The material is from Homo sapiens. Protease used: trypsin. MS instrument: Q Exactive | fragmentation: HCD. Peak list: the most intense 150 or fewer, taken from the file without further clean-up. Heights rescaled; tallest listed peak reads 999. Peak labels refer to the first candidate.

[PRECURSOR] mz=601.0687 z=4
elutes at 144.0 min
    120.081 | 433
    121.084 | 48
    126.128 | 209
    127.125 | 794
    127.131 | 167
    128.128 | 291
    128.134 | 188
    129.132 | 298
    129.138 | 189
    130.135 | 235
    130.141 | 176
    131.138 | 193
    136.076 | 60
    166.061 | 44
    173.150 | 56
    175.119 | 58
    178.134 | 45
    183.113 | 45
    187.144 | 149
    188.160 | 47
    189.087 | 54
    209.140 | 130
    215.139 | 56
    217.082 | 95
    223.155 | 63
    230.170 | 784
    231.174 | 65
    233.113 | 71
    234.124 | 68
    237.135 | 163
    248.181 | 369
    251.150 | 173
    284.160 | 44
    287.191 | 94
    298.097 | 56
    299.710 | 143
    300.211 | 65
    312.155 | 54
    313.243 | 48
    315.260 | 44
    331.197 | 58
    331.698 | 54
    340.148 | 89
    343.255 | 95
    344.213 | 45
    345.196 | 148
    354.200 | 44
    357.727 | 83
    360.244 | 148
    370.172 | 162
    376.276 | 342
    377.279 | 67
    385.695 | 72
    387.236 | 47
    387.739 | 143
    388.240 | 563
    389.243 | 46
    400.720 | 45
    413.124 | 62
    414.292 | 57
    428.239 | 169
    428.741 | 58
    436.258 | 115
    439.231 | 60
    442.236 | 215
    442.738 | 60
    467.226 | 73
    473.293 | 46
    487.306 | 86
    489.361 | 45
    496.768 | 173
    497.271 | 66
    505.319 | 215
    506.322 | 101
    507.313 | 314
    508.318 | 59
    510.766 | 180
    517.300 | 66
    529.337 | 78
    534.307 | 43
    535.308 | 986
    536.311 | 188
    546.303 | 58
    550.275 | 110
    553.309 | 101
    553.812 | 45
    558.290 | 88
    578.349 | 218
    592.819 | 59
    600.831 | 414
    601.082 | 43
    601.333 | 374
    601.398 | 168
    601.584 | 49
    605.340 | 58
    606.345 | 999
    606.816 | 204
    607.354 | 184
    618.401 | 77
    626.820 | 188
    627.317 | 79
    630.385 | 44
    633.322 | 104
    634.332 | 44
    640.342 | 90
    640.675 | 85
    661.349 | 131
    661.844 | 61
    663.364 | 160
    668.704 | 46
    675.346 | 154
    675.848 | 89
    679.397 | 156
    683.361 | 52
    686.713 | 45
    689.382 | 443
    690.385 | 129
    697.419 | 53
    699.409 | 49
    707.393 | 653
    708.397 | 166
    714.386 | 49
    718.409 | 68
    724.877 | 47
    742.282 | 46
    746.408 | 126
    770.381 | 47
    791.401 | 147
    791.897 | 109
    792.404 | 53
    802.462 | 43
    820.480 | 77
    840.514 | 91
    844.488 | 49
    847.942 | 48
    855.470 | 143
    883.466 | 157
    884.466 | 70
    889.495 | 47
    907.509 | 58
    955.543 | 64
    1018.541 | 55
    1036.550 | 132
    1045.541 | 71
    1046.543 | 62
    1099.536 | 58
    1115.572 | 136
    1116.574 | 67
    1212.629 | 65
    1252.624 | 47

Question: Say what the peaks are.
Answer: immonium F = 120.081, immonium F isotope = 121.084, tag reporter = 126.128, tag reporter = 127.125, tag reporter = 127.131, tag reporter = 128.128, tag reporter = 128.134, tag reporter = 129.132, tag reporter = 129.138, tag reporter = 130.135, tag reporter = 130.141, tag reporter = 131.138, int. TL-CO = 187.144, int. SE-CO = 189.087, int. HV-CO = 209.140, int. TL = 215.139, int. SE = 217.082, int. LH-CO = 223.155, tag ion = 230.170, tag ion isotope = 231.174, y2+ = 233.113, int. HV = 237.135, int. LH = 251.150, b1+ = 287.191, int. HC[+57.0215] = 298.097, a2+ = 360.244, y3+ = 370.172, b2+ = 388.240, b2+ isotope = 389.243, int. HC[+57.0215]D = 413.124, int. SELH = 467.226, int. DK[+229.1629] = 473.293, a3+ = 507.313, a3+ isotope = 508.318, b3-H2O+ = 517.300, b3+ = 535.308, b3+ isotope = 536.311, y7++ = 558.290, a4+ = 578.349, b4+ = 606.345, y8++ = 626.820, y8++ isotope = 627.317, int. C[+57.0215]DK[+229.1629] = 633.322, b13+++ = 640.342, b13+++ isotope = 640.675, a5+ = 679.397, y9++ = 683.361, b5-H2O+ = 689.382, b5-H2O+ isotope = 690.385, b5+ = 707.393, b5+ isotope = 708.397, int. C[+57.0215]DK[+229.1629]L = 746.408, int. HC[+57.0215]DK[+229.1629] = 770.381, y11++ = 791.401, y11++ isotope = 791.897, y11++ 2nd isotope = 792.404, b6-H2O+ = 802.462, b6+ = 820.480, y5+ = 840.514, y12++ = 847.942, b7-H2O+ = 889.495, b7+ = 907.509, y6+ = 955.543, b8-H2O+ = 1018.541, b8+ = 1036.550, y7+ = 1115.572, y7+ isotope = 1116.574, y8+ = 1252.624

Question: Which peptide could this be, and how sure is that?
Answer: [+229.1629]-GTFATLSELHC[+57.0215]DK[+229.1629]LHVD (almost certain)

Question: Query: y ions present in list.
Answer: y2, y3, y5, y6, y7, y8, y9, y11 and y12.

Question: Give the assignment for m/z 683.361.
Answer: The ion y9++ gives the peak at m/z 683.361; it corresponds to the last 9 residues (LHCDKLHVD), charge 2+.

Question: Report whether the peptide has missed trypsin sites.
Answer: It contains 1, located after K13.

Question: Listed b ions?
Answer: b1, b2, b3, b4, b5, b6, b7, b8 and b13.